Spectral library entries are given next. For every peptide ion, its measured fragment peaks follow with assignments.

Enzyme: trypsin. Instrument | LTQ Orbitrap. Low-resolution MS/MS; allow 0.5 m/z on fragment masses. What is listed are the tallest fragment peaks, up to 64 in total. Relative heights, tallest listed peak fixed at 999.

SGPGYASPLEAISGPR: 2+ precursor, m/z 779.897
  281.3(25) = b4-H2O+
  329.3(45) = y3+
  416.3(141) = y4+
  417.2(45) = y4+ isotope
  444.3(177) = b5-H2O+
  462.3(122) = b5+
  463.3(20) = b5+ isotope
  497.3(47)
  515.2(266) = b6-H2O+
  516.3(45)
  529.4(63) = y5+
  532.3(24)
  533.4(118) = b6+
  534.5(38) = b6+ isotope
  566.5(19)
  567.4(28)
  584.4(123)
  585.4(39)
  600.7(65)
  602.2(104) = b7-H2O+
  603.6(22)
  620.4(98) = b7+
  621.3(22) = b7+ isotope
  698.9(37)
  708.1(445) = y14++
  729.8(36)
  735.5(29)
  736.5(62) = y15++
  737.1(32)
  745.4(22)
  753.1(18)
  758.4(34)
  759.2(24)
  761.6(97)
  762.6(140)
  767.6(25)
  768.2(23)
  771.2(999) = prec-H2O++
  772.0(46)
  773.8(36)
  774.7(37)
  830.5(48) = b9+
  939.5(434) = y9+
  940.7(129) = y9+ isotope
  941.5(23)
  942.7(22)
  959.6(38) = b10+
  1026.6(572) = y10+
  1027.7(214) = y10+ isotope
  1028.8(19)
  1030.4(41) = b11+
  1031.6(25) = b11+ isotope
  1097.7(517) = y11+
  1098.7(178) = y11+ isotope
  1125.6(25) = b12-H2O+
  1143.5(63) = b12+
  1144.7(67)
  1194.7(18)
  1230.6(53) = b13+
  1231.5(41) = b13+ isotope
  1260.8(29) = y12+
  1261.8(22) = y12+ isotope
  1269.7(26) = b14-H2O+
  1317.6(27)
Estimated confidence: confident

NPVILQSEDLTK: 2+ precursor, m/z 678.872
  294.4(36) = b3-NH3+
  311.2(111) = b3+
  361.4(55) = y3+
  424.4(130) = b4+
  449.4(43)
  476.4(117) = y4+
  520.5(96) = b5-NH3+
  537.3(150) = b5+
  538.4(33) = b5+ isotope
  555.9(26)
  563.1(27)
  573.5(97) = y10++
  575.1(31)
  585.3(28)
  593.9(61)
  594.7(101)
  605.5(69) = y5+
  612.5(55)
  613.2(27)
  622.0(110) = y11++
  622.7(32)
  625.1(29)
  643.4(25)
  648.4(34) = b6-NH3+
  653.7(26)
  657.4(27)
  658.3(50)
  660.6(116)
  661.6(122)
  662.6(33)
  665.4(139) = b6+
  667.4(53)
  668.3(29)
  670.1(999) = prec-H2O++
  671.0(70)
  672.6(170)
  673.5(124)
  692.4(155) = y6+
  693.6(41) = y6+ isotope
  752.4(52) = b7+
  753.7(35)
  776.4(25)
  784.2(29)
  792.9(116)
  793.7(136)
  802.5(67) = y7-H2O+
  803.5(53)
  820.6(220) = y7+
  821.6(59) = y7+ isotope
  847.5(29)
  861.8(102)
  880.9(37)
  881.6(27) = b8+
  919.0(31)
  933.6(352) = y8+
  934.6(112) = y8+ isotope
  996.5(44) = b9+
  1046.7(181) = y9+
  1047.8(86) = y9+ isotope
  1090.9(26)
  1109.6(103) = b10+
  1145.6(38) = y10+
  1210.6(112) = b11+
  1211.6(48) = b11+ isotope
Estimated confidence: confident

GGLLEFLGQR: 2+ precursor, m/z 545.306
  213.1(129)
  262.3(80)
  312.2(169)
  313.2(77)
  360.2(544) = y3+
  431.5(148)
  438.7(141)
  459.3(211)
  470.4(160) = b5+
  471.8(596)
  473.4(157) = y4+
  488.0(192)
  498.9(174)
  501.0(78)
  502.1(91)
  503.2(101)
  503.8(227)
  507.2(79)
  509.4(114)
  519.6(78)
  521.3(86)
  522.1(143)
  523.1(210)
  527.0(375)
  528.0(88)
  530.3(140)
  533.4(160)
  535.3(266)
  536.2(916) = prec-H2O++
  537.0(539)
  538.6(999)
  539.7(441)
  574.7(88)
  584.9(82)
  593.6(347)
  594.6(81)
  599.5(80) = b6-H2O+
  611.3(113)
  617.5(135) = b6+
  620.5(360) = y5+
  629.4(88)
  630.4(610)
  631.4(136)
  649.9(104)
  685.6(175)
  686.6(121)
  702.5(87)
  704.3(89)
  709.9(90)
  712.3(160)
  730.5(593) = b7+
  732.3(93)
  749.6(355) = y6+
  777.5(391)
  778.5(132)
  787.4(100)
  852.7(78)
  860.3(79)
  861.4(121)
  862.7(115) = y7+
  876.6(684)
  877.6(159)
  888.6(139)
  915.6(82) = b9+
Estimated confidence: confident